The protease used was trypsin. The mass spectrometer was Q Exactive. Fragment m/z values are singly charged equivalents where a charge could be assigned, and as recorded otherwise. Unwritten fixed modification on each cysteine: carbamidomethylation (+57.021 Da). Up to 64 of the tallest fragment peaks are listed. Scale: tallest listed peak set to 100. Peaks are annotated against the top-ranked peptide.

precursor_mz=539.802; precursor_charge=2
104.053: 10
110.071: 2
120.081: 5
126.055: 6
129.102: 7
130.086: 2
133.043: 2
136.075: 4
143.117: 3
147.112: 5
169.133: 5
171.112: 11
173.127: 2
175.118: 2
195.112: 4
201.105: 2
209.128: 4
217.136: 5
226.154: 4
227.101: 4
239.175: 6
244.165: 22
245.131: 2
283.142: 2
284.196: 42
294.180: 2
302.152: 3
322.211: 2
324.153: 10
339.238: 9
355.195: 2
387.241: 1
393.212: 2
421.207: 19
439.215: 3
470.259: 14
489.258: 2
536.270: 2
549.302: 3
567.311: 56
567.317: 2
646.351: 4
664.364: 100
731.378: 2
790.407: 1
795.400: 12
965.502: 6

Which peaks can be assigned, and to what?
104.053 -> immonium M; 129.102 -> y1-H2O; 130.086 -> y1-NH3; 143.117 -> a2; 147.112 -> y1; 171.112 -> b2; 195.112 -> int. PP; 217.136 -> int. LM-CO; 226.154 -> y2-H2O; 227.101 -> int. PE; 244.165 -> y2; 245.131 -> int. LM; 284.196 -> b3; 302.152 -> int. GLM; 324.153 -> int. PPE; 355.195 -> y3-H2O; 421.207 -> int. PPPE; 470.259 -> y4; 549.302 -> y5-H2O; 567.311 -> y5; 646.351 -> y6-H2O; 664.364 -> y6; 795.400 -> y7; 965.502 -> y9

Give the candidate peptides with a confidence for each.
LGLMPPPEPK
Est. probability: 99%

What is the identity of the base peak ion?
m/z 664.364 = y6; the last 6 residues (PPPEPK), charge 1+.

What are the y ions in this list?
y1, y2, y4, y5, y6, y7 and y9.

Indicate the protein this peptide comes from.
U4/U6 small nuclear ribonucleoprotein Prp3 (PRPF3, O43395), residues 466 to 475.

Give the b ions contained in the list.
b2 and b3.